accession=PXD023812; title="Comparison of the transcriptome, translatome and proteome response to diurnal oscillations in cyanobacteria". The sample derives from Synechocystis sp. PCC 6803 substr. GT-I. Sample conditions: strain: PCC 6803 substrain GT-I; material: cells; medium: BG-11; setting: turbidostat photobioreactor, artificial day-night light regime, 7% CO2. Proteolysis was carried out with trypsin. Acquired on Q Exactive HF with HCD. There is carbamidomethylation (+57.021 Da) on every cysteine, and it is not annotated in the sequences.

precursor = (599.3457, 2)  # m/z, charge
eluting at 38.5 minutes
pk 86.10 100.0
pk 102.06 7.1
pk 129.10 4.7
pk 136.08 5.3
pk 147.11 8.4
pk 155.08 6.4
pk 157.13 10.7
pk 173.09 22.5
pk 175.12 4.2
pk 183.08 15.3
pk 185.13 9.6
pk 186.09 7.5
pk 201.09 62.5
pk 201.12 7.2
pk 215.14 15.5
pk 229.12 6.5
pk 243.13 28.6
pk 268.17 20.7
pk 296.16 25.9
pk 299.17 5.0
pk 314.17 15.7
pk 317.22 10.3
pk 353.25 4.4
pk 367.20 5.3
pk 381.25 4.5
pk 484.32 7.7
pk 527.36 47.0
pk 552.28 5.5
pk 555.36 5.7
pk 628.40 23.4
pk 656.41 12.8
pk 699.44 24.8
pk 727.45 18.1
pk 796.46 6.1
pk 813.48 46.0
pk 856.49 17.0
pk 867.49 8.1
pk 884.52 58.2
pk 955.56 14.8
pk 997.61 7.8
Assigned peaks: 147.11 y1 | 317.22 y3 | 527.36 y5 | 628.40 y6 | 699.44 y7 | 813.48 y8 | 884.52 y9 | 997.61 y10 | 201.09 b2 | 314.17 b3 | 129.10 y1-18 | 796.46 y8-17 | 867.49 y9-17 | 183.08 b2-18 | 296.16 b3-18 | 367.20 b4-18 | 552.28 b6-18 | 102.06 a1 | 173.09 a2 | 157.13 internal AI-28 | 185.13 internal AI | 186.09 internal AN | 268.17 internal PLG | 299.17 internal IAN | 381.25 internal PLGI | 86.10 Imm-L/I
Proposed peptide: EAIANATPLGIK - 99%
PTMs: none; Elemental formula: C53H92N14O17; Monoisotopic mass: 1196.6765 Da; Matched intensity: 78%; Cleavages seen: 8 of 11; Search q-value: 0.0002; From protein: Adenylate kinase 2 (adk2, P72641); Residues: 37-48; Residues the ladder does not order: E1-A2, P8-L9, G10-I11